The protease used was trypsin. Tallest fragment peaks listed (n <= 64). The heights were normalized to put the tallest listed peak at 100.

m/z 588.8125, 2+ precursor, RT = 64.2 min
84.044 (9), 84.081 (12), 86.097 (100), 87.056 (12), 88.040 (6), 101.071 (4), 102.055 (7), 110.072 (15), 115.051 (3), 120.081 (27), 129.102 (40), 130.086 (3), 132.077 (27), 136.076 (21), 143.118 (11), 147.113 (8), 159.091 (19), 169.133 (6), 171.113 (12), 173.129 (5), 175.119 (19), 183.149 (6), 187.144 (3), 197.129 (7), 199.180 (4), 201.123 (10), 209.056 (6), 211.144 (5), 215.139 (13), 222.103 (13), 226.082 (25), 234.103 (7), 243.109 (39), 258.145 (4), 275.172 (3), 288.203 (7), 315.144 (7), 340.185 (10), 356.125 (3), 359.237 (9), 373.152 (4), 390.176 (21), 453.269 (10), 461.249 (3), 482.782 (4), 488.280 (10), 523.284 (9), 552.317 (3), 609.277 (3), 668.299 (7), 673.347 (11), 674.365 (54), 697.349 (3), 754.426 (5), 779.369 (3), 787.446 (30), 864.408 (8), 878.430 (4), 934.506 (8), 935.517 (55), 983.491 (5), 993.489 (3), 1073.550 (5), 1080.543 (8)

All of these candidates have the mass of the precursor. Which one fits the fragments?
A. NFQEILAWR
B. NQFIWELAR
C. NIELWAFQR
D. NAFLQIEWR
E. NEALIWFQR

Candidate B.

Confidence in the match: secure, 99%
Fragment assignments:
86.097	immonium L/I
674.365	y5
243.109	b2
787.446	y6
120.081	immonium F
226.082	b2-NH3
390.176	b3
175.119	y1
159.091	immonium W
87.056	a1
488.280	y4
359.237	y3
84.044	immonium E-H2O
523.284	y8-NH3^2+
934.506	y7
102.055	immonium E
101.071	immonium Q
373.152	b3-NH3